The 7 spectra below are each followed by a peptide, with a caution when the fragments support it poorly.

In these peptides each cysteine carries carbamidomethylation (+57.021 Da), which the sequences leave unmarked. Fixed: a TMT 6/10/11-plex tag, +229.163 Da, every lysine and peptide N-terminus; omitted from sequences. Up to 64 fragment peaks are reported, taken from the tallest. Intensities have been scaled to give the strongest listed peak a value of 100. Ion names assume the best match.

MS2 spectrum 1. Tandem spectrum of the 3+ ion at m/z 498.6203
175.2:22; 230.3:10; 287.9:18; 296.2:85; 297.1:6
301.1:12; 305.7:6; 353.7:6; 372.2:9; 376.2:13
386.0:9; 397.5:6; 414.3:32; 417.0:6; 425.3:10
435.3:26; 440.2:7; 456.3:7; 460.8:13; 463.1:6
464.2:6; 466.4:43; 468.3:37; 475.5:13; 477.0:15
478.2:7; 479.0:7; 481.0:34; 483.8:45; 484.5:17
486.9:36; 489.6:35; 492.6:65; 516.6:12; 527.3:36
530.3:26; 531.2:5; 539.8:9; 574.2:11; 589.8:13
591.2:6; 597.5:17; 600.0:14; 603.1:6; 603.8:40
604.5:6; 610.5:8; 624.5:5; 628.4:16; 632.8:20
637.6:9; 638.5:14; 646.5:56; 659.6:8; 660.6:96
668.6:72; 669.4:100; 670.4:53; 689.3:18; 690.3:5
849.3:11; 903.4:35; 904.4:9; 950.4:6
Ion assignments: y(1) +R at 175.2 | y(3) +FI at 435.3 | y(4) +R at 591.2 | y(4)^2 at 296.2 | y(5)^2 +D at 353.7 | y(9)^2 at 597.5 | b(1) +A at 301.1 | b(2) +L at 414.3 | b(3) +L at 527.3 | b(4) +T at 628.4 | b(6) +CD at 903.4 | b(7)^2 +R at 530.3 | b(8)^2 +F at 603.8 | b(9)^2 +I at 660.6 | y(4)-17 at 574.2 | y(5)-17 at 689.3 | y(6)-17 at 849.3 | b(4)-18 at 610.5 | prec-18^3 at 492.6 | y(5)-17+i at 690.3 | b(6)+i at 904.4
Possible identities: {"ALLTCDRFIR": "99%"}
Mass error: +0.2 ppm; Intensity explained: 41%

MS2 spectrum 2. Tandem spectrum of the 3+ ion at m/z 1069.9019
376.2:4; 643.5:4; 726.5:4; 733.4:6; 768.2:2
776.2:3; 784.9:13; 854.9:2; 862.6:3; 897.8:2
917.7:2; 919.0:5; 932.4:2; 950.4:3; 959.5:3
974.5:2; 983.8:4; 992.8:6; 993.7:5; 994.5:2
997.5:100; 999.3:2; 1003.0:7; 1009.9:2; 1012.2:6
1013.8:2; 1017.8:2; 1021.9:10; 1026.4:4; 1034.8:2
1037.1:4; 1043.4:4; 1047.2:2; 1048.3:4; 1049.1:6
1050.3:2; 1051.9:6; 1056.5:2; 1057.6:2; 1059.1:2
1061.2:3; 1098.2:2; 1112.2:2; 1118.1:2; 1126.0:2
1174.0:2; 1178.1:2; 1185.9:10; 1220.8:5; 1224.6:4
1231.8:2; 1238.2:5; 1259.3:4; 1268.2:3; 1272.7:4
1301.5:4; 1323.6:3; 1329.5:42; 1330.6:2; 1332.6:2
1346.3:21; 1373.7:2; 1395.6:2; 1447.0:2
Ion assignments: no ion series assigned
Possible identities: no peptide assigned

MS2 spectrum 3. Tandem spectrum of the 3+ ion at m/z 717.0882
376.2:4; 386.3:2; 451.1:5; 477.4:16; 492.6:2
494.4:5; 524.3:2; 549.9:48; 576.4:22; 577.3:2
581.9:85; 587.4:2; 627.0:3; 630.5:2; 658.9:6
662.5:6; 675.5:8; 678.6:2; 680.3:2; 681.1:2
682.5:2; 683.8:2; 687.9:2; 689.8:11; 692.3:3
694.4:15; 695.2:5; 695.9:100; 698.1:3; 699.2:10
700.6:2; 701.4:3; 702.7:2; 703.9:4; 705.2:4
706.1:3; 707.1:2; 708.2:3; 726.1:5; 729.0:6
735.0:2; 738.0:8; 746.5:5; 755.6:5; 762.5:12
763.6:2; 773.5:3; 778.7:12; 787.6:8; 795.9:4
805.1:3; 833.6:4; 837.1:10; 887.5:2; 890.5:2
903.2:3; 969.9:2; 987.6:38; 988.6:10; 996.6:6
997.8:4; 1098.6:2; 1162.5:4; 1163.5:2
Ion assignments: y(1) +K at 376.2 | y(2) +T at 477.4 | y(3) +V at 576.4 | y(4) +V at 675.5 | y(5) +S at 762.5 | y(6) +A at 833.6 | y(7) +G at 890.5 | y(8) +P at 987.6 | y(8)^2 at 494.4 | y(11)^2 +EM(+15.99)D at 689.8 | b(2) +KI at 700.6 | b(5)^2 +AEM(+15.99) at 524.3 | b(6)^2 +D at 581.9 | b(7)^2 +P at 630.5 | b(8)^2 +G at 658.9 | b(9)^2 +A at 694.4 | b(10)^2 +S at 738.0 | b(11)^2 +V at 787.6 | b(12)^2 +V at 837.1 | b(13)^2 +T at 887.5 | b(11)-18^2 at 778.7 | y(3)+i at 577.3 | y(5)+i at 763.6 | y(8)+i at 988.6
Possible identities: {"KIAEM(+15.99)DPGASVVTK": "99%"}
Mass error: -0.2 ppm; Intensity explained: 51%

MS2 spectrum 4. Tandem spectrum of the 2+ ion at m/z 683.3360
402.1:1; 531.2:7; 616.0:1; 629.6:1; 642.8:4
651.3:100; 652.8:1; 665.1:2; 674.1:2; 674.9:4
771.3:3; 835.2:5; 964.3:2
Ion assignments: no ion series assigned
Possible identities: none found

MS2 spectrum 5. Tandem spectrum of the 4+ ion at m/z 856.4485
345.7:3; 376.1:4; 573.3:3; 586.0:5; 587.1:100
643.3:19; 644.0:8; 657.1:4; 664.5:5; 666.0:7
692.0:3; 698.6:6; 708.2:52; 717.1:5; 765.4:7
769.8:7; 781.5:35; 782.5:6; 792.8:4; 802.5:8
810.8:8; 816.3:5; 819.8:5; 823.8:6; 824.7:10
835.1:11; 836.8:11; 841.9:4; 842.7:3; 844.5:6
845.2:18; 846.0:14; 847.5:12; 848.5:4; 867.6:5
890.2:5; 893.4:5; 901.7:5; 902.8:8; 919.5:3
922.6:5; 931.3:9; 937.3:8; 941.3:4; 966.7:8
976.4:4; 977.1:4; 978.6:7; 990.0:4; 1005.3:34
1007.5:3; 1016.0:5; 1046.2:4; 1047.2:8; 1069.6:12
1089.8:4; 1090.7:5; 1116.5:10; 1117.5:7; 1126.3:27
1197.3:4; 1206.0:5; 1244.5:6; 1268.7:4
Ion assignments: y(1) +K at 376.1 | y(6)^2 at 587.1 | y(7)^2 +I at 643.3 | y(8)^2 +E at 708.2 | y(9)^2 +F at 781.5 | y(12)^2 +ELQ at 966.7 | b(3) +LTE at 573.3 | b(8) at 1116.5 | b(9) +Q at 1244.5 | b(12)^2 +SCE at 810.8 | b(13)^2 +L at 867.6 | b(14)^2 +Q at 931.3 | b(15)^2 +F at 1005.3 | b(16)^2 +E at 1069.6 | b(17)^2 +I at 1126.3 | b(8)+i at 1117.5
Possible identities: {"LTENENGEQSCELQFEIPNDIKK": "99%"}
Mass error: +0.1 ppm; Intensity explained: 54%

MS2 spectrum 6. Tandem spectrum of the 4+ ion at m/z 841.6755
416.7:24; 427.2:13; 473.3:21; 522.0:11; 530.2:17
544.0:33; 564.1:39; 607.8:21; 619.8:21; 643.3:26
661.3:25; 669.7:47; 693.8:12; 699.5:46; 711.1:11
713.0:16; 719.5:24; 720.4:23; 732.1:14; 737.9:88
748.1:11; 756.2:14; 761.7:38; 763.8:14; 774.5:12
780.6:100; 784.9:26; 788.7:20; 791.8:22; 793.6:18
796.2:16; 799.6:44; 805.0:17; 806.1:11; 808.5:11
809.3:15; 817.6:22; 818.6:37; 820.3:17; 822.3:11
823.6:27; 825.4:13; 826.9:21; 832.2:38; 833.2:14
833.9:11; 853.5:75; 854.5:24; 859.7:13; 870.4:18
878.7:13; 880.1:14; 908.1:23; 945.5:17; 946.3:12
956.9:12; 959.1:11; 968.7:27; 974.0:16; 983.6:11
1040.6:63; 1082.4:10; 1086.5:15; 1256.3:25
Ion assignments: y(4) at 530.2 | y(5) +L at 643.3 | y(7) +PI at 853.5 | y(9) +ND at 1082.4 | b(5)^2 at 416.7 | b(6) +L at 945.5 | b(6)^2 at 473.3 | b(7)^2 +P at 522.0 | b(9)^2 +PV at 619.8 | b(10)^2 +V at 669.7 | b(13)^3 +THN at 564.1 | b(16)^3 +MCD at 699.5 | b(17)^3 +D at 737.9 | b(18)^3 +A at 761.7 | b(19)^3 +N at 799.6 | b(20)^2 +D at 1256.3 | y(7)+i at 854.5 | b(6)+i at 946.3
Possible identities: {"RPYGELPPVVTHNMCDDANDPILNQIR": "99%"}
Mass error: +0.8 ppm; Intensity explained: 38%

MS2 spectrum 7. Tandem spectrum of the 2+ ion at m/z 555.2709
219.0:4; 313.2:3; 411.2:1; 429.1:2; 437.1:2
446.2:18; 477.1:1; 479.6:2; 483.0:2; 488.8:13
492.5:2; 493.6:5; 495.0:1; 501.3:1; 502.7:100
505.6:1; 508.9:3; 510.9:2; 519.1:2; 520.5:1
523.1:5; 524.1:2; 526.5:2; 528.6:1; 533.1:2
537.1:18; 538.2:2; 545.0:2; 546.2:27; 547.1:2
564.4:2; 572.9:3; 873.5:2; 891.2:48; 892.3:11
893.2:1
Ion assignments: no ion series assigned
Possible identities: no peptide assigned

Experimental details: Sample source (organism): Saccharomyces cerevisiae. Fragment masses are of low resolution, good to about 0.5 m/z.